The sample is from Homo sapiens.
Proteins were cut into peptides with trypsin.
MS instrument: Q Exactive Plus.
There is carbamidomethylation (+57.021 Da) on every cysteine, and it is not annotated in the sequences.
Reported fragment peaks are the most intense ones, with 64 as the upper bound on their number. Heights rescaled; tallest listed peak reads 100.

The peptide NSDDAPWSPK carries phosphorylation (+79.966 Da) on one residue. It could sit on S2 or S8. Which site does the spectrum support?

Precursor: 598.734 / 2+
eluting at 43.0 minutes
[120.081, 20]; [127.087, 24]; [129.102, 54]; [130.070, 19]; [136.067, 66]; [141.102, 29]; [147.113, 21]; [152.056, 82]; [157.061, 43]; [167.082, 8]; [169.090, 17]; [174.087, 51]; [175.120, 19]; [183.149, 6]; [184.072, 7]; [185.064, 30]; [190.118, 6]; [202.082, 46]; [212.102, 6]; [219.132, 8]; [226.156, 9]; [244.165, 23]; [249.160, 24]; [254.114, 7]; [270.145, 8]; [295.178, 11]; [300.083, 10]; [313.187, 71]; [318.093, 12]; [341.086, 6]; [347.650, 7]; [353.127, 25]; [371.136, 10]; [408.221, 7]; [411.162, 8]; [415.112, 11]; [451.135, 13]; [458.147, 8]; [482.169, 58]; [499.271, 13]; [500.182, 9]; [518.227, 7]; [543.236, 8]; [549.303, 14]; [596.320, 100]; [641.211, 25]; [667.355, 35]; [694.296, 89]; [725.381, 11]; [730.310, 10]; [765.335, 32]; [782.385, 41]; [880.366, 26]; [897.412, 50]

Localized to S8: NSDDAPWS[+79.9663]PK. S8, not S2, is consistent with b2 at 202.082, y5 at 694.296 and y6 at 765.335.

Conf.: 0.99
Annotation: y1 (147.113) | y2 (244.165) | y3 (411.162) | y5 (694.296) | y5++ (347.650) | y6 (765.335) | y7 (880.366) | b2 (202.082) | y1-H2O (129.102) | y2-H2O (226.156) | y3-H3PO4 (313.187) | y4-H3PO4 (499.271) | y5-H3PO4 (596.320) | y6-H3PO4 (667.355) | y7-H3PO4 (782.385) | y8-H3PO4 (897.412) | b2-H2O (184.072) | b3-NH3 (300.083) | b4-NH3 (415.112) | a2 (174.087) | int(SDD) (318.093) | int(PWS[+79.9663]) (451.135)